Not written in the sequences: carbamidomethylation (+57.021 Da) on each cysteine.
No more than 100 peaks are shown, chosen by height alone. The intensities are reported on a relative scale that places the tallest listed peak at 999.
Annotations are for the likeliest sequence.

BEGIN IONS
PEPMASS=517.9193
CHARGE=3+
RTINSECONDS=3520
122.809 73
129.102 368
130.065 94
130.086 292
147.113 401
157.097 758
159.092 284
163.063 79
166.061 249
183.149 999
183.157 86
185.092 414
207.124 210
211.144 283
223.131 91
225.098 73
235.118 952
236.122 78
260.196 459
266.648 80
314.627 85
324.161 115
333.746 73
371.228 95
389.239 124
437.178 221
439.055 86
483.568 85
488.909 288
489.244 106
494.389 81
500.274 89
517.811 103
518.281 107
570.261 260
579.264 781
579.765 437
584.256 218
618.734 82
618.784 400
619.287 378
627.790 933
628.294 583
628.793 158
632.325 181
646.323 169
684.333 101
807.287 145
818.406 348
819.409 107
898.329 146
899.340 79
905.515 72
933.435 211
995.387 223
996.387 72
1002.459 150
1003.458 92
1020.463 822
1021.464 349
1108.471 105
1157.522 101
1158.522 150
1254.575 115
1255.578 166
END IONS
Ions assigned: 147.113 y1, 260.196 y2, 389.239 y3, 632.325 y5, 818.406 y6, 933.435 y7, 1020.463 y8, 1157.522 y9, 579.264 y9++, 1254.575 y10, 627.790 y10++, 684.333 y11++, 488.909 y12+++, 185.092 b2, 266.648 b5++, 129.102 y1-H2O, 130.086 y1-NH3, 371.228 y3-H2O, 500.274 y4-H2O, 1002.459 y8-H2O, 570.261 y9-H2O++, 618.784 y10-H2O++, 157.097 a2, 183.149 internal PI-CO, 207.124 internal PH-CO, 211.144 internal PI, 225.098 internal HS, 235.118 internal PH, 437.178 internal PHSD, 159.092 imm. W, 236.122 internal PH 13C, 489.244 y12+++ 13C, 579.765 y9++ 13C, 619.287 y10-H2O++ 13C, 628.294 y10++ 13C, 628.793 y10++ 13C2, 819.409 y6 13C, 1003.458 y8-H2O 13C, 1021.464 y8 13C, 1255.578 y10 13C
Matches:
* SPIPHSDWNEELK [confident, 99%]
Monoisotopic mass: 1550.7365 Da
Mass error: -0.3 ppm
Explained intensity: 82%
Observed mass: 1550.736 Da
Termini: one end was not made by the enzyme
Order not fixed by the main ion series: N9-E10

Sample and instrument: Cleavage enzyme: trypsin. The instrument in this experiment was Orbitrap Exploris 480; ions were fragmented by HCD.